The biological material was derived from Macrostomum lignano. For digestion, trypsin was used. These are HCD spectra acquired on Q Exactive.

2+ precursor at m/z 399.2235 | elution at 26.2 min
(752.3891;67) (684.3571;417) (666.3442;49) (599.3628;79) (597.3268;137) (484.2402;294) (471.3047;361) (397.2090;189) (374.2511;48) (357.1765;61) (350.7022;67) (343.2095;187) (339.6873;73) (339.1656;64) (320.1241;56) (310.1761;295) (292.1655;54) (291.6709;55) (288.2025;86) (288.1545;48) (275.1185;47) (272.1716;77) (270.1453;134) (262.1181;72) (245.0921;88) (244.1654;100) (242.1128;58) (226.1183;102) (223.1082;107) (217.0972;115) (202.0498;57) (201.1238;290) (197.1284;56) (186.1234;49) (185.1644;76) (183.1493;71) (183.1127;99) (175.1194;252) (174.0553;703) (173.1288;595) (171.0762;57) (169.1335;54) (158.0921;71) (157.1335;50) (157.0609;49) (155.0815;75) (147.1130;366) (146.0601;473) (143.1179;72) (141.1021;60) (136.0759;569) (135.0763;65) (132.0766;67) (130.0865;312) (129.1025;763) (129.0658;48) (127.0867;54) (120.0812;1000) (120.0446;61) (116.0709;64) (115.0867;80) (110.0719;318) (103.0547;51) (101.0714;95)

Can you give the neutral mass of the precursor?
(m/z − 1.00728) × 2 = 796.432 Da.

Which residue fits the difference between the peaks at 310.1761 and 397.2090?
A residue mass of 87.0320, that of serine (S), matches the observed gap of 87.0329.

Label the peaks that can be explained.
129.1025 y1-H2O, 173.1288 a2, 136.0759 immonium Y, 684.3571 y6, 147.1130 y1, 130.0865 y1-NH3, 310.1761 y2, 484.2402 y4, 201.1238 b2, 397.2090 y3, 597.3268 y5, 270.1453 int. SIS-H2O, 183.1127 b2-H2O, 292.1655 y2-H2O, 666.3442 y6-H2O, 288.1545 int. SIS

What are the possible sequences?
* ISISSYK (confidence 99%)

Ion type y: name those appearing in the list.
y1, y2, y3, y4, y5 and y6.